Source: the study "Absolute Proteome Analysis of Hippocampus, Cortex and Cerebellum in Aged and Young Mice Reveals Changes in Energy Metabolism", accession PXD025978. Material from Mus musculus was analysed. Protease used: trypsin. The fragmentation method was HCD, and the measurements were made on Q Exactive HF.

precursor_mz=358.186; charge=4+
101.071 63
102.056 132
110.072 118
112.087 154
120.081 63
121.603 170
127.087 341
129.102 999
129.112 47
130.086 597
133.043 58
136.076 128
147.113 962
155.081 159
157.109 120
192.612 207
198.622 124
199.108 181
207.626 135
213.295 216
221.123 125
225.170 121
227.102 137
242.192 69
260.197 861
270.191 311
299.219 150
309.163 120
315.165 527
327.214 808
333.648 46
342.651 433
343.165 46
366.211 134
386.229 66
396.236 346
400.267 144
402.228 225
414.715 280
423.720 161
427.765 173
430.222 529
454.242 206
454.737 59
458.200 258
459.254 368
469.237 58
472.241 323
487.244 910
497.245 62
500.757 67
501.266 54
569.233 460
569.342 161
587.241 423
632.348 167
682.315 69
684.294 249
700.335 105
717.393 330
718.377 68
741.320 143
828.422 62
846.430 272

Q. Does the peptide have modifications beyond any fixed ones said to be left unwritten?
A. The answer is no.

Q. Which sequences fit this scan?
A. RLGCGPEGERDIK
Certainty: 0.99

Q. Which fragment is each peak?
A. 129.102 (y1-H2O+), 147.113 (y1+), 487.244 (b5+), 260.197 (y2+), 327.214 (b3+), 130.086 (y1-NH3+), 430.222 (b4+), 315.165 (y8+++), 127.087 (b2-NH3++), 717.393 (y6+), 472.241 (y8++), 270.191 (b2+), 414.715 (y7-H2O++), 846.430 (y7+), 458.200 (internal GERD), 684.294 (internal PEGERD), 402.228 (a4+), 199.108 (internal PE-CO), 423.720 (y7++), 155.081 (internal GP), 112.087 (imm(R-NH3)), 299.219 (a3+), 227.102 (internal PE), 102.056 (imm(E)), 500.757 (y9++), 828.422 (y7-H2O+), 469.237 (b5-H2O+), 129.112 (a1+)

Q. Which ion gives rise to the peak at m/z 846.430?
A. m/z: 846.430 | Ion: y7+ | Description: the last 7 residues (EGERDIK), charge 1+

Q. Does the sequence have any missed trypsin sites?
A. It contains 2, located after R1 and R10.

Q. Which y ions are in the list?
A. y1, y2, y6, y7, y8 and y9.